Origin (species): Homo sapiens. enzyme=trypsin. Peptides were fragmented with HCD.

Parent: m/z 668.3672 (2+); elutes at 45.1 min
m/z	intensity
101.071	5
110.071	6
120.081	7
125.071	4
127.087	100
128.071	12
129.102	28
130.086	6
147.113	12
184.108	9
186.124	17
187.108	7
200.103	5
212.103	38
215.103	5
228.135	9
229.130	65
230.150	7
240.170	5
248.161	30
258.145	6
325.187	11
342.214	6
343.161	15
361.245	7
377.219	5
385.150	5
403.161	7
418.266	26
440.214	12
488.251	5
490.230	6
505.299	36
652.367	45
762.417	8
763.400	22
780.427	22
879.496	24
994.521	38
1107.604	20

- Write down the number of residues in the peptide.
  The peptide has 12 residues.

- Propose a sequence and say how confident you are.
  (+43.01)-GKLDVQFSGLTK
Match confidence: confident, 98%
Other possibilities: n/a

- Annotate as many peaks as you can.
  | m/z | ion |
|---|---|
| 147.11 | y1 |
| 248.16 | y2 |
| 361.25 | y3 |
| 418.27 | y4 |
| 505.30 | y5 |
| 652.37 | y6 |
| 780.43 | y7 |
| 879.50 | y8 |
| 994.52 | y9 |
| 1107.60 | y10 |
| 229.13 | b2 |
| 342.21 | b3 |
| 488.25 | b9^2+ |
| 129.10 | y1-18 |
| 130.09 | y1-17 |
| 230.15 | y2-18 |
| 762.42 | y7-18 |
| 763.40 | y7-17 |
| 212.10 | b2-17 |
| 325.19 | b3-17 |
| 440.21 | b4-17 |
| 187.11 | DV-28 internal |
| 215.10 | DV internal |
| 228.14 | VQ internal |
| 258.15 | SGL internal |
| 343.16 | DVQ internal |
| 490.23 | DVQF internal |
| 101.07 | imm Q |
| 120.08 | imm F |